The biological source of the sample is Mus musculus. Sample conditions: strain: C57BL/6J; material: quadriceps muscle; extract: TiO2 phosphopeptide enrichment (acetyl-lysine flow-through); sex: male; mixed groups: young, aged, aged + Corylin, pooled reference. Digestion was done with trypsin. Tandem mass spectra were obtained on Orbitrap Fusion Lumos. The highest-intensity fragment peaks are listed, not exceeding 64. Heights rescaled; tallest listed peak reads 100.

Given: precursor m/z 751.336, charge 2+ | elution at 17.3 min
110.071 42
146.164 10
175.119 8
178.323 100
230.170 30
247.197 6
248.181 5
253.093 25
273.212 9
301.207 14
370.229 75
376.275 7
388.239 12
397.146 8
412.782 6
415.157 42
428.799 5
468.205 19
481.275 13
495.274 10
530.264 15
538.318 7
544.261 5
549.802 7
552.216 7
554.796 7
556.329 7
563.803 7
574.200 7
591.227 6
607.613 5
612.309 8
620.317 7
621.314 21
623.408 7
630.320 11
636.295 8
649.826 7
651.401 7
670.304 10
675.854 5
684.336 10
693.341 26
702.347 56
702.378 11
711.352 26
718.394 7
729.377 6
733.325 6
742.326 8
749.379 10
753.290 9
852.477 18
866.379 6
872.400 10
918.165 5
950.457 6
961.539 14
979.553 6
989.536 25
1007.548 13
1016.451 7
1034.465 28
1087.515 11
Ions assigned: immonium H = 110.071; intact tag = 230.170; HD internal = 253.093; a1 = 273.212; b1 = 301.207; b2-H3PO4 = 370.229; y4-H2O = 397.146; y4 = 415.157; b2 = 468.205; b9-H3PO4^2 = 495.274; b4-H3PO4 = 538.318; b9^2 = 544.261; y5 = 552.216; b10-H3PO4^2 = 563.803; y6-H2O = 591.227; b11-H3PO4^2 = 621.314; b4 = 636.295; b12-H3PO4^2 = 649.826; b5-H3PO4 = 651.401; b11^2 = 670.304; precursor-H3PO4^2 = 702.347; precursor-H2O^2 = 742.326; b5 = 749.379; y8 = 753.290; b8-H3PO4 = 852.477; y9 = 866.379; b8 = 950.457; b9-H3PO4 = 989.536; y11-H2O = 1016.451; y11 = 1034.465; b9 = 1087.515
Leading candidate: [TMT6plex]-AS[Phospho]PALGSGHHDGS
Reliability: 99%
Competing matches: n/a
Formula: C56[13C]4H94N18[15N]O24P | Theoretical neutral mass: 1500.6561 Da | Backbone bonds with an ion: 7 of 12 | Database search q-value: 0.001 | Specificity: one end was not made by the enzyme | Residues the ladder does not order: P3-A4, G6-G8, H10-D11, G12-S13